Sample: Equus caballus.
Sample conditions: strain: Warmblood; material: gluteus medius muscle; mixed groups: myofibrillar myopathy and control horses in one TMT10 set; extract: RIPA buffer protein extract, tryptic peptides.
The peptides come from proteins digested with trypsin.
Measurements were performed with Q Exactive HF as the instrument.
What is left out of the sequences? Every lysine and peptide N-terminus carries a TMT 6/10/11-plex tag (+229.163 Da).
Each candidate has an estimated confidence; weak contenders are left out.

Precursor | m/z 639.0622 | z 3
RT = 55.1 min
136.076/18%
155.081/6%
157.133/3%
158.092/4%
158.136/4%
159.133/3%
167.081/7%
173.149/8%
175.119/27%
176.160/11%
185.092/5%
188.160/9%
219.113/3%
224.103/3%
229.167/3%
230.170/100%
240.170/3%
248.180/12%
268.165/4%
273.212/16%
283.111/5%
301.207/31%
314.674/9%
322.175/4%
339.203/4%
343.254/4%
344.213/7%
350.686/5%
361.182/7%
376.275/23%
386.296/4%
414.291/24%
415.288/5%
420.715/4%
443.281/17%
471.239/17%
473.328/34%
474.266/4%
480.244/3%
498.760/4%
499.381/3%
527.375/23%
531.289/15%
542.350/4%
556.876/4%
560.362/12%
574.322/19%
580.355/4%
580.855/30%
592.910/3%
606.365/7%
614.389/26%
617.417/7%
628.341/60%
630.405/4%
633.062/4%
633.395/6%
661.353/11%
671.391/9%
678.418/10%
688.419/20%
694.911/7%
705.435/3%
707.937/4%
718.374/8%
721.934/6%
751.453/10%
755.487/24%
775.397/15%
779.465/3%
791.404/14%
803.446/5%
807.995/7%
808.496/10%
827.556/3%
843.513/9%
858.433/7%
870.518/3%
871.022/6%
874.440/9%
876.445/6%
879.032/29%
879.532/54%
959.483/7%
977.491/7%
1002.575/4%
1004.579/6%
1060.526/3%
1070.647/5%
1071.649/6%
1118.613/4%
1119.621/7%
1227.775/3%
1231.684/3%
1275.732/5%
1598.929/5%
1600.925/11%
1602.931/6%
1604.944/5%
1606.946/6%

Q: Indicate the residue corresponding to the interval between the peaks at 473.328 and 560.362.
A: The spacing comes out at 87.034. That corresponds to serine (S), residue mass 87.032.

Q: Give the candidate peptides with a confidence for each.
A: ALLIDKDQSPK (confidence 0.99)

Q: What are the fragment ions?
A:
intact tag 230.170
a1 273.212
b1 301.207
y1 376.275
a2 386.296
b2 414.291
b2 isotope 415.288
y2 473.328
a3 499.381
b3 527.375
y3-H2O 542.350
b6²⁺ 556.876
y3 560.362
y6²⁺ 580.855
b7²⁺ 614.389
precursor-H2O³⁺ 633.062
precursor-NH3³⁺ 633.395
y4-NH3 671.391
b8²⁺ 678.418
y4 688.419
y8²⁺ 694.911
b9²⁺ 721.934
y9²⁺ 751.453
b5 755.487
y5 803.446
y10²⁺ 807.995
y10²⁺ isotope 808.496
b7 1227.775
y7 1275.732

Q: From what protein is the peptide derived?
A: 3-hydroxyisobutyryl-CoA hydrolase (HIBCH, F7CEN7), residues 360 to 370.

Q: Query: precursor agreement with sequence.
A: Error in ppm: -5.8 (calculated m/z 639.0659).

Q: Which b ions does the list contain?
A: b1, b2, b3, b5, b6, b7, b8 and b9.

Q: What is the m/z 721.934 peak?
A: m/z 721.934 is identified as b9²⁺, representing the first 9 residues (ALLIDKDQS), charge 2+.